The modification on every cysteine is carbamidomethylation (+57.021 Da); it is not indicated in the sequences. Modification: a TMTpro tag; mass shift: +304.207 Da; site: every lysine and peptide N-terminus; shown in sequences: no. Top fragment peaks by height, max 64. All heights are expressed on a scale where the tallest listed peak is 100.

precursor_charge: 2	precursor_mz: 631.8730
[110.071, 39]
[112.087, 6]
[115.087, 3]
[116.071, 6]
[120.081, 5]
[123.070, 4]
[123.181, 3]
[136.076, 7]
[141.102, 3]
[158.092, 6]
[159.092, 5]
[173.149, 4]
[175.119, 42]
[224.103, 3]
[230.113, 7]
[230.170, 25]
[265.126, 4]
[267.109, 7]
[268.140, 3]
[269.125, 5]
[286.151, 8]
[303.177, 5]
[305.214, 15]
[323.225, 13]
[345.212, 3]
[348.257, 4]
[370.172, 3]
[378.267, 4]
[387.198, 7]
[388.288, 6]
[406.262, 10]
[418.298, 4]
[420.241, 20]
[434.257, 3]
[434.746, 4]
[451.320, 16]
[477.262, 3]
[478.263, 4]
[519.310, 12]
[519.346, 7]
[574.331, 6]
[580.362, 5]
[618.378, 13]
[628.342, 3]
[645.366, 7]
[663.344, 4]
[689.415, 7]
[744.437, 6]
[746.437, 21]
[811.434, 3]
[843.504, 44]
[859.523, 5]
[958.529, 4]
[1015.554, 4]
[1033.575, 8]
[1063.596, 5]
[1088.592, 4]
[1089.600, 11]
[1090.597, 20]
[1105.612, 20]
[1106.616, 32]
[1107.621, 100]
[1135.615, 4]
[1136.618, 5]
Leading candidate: DVVAGLTQR
Posterior probability: 99%
PTMs: only the fixed ones | Chemical formula: C48[13C]7H96N14[15N]2O17 | Precursor error: -0.0 ppm | Intensity explained: 34% | Bonds covered: 8 of 8 | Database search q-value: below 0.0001 | Source protein: Rho guanine nucleotide exchange factor 11 (ARHGEF11, O15085) | Position in protein: 723-731 | Order not fixed by the main ion series: none
Ions assigned:
112.087: imm(R-NH3)
158.092: y1-NH3
175.119: y1
286.151: y2-NH3
303.177: y2
305.214: intact tag
387.198: y3-NH3
420.241: b1
519.310: b2
574.331: y5
618.378: b3
628.342: y6-NH3
645.366: y6
689.415: b4
744.437: y7
746.437: b5
843.504: y8
859.523: b6

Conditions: Sample from Homo sapiens. The peptides result from digestion with trypsin. Mass spectrometer Orbitrap Exploris 480, fragmentation HCD.